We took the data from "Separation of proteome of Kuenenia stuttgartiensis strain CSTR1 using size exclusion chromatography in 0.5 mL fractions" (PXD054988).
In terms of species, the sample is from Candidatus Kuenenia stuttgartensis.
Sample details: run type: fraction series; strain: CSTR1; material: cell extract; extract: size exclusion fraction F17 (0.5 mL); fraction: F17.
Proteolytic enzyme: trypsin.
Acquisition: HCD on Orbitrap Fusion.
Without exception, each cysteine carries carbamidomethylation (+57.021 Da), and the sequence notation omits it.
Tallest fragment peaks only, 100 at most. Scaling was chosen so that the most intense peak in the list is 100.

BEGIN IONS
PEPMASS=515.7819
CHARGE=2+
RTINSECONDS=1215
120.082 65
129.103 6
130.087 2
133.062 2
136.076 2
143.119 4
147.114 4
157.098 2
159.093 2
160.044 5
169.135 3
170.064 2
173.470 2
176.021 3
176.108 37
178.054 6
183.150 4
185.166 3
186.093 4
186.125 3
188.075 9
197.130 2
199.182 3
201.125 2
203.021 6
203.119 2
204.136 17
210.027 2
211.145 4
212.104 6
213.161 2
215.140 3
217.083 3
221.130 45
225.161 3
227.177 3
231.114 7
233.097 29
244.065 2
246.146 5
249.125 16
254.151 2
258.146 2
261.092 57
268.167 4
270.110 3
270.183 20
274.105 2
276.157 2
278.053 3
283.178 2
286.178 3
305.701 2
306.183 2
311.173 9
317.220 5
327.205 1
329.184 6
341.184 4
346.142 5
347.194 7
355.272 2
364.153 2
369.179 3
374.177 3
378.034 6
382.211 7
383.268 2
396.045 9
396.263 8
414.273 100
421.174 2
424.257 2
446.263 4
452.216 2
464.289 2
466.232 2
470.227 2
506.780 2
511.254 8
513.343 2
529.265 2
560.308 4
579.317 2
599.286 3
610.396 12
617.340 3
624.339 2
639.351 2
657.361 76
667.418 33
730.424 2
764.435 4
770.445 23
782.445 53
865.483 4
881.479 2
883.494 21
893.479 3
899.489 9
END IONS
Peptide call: FTDGPVPLGK
Match probability: 99%
Formula: C48H75N11O14
Calculated monoisotopic mass: 1029.5495 Da
Precursor error: -0.2 ppm
Species: Kuenenia stuttgartiensis
Precursor neutral mass: 1029.549 Da
Termini: one end was not made by the enzyme
Residues the ladder does not order: none
Identified fragments:
147.114	y1+
204.136	y2+
317.220	y3+
414.273	y4+
513.343	y5+
610.396	y6+
305.701	y6++
667.418	y7+
782.445	y8+
883.494	y9+
249.125	b2+
364.153	b3+
421.174	b4+
129.103	y1-H2O+
130.087	y1-NH3+
186.125	y2-H2O+
396.263	y4-H2O+
764.435	y8-H2O+
865.483	y9-H2O+
231.114	b2-H2O+
346.142	b3-H2O+
599.286	b6-H2O+
221.130	a2+
506.780	p-H2O++
169.135	PV-CO internal
183.150	PL-CO internal
197.130	PV internal
211.145	PL internal
217.083	TD internal
254.151	GPV internal
268.167	PLG internal
270.110	DGP internal
274.105	TDG internal
369.179	DGPV internal
464.289	PVPLG internal
120.082	immonium F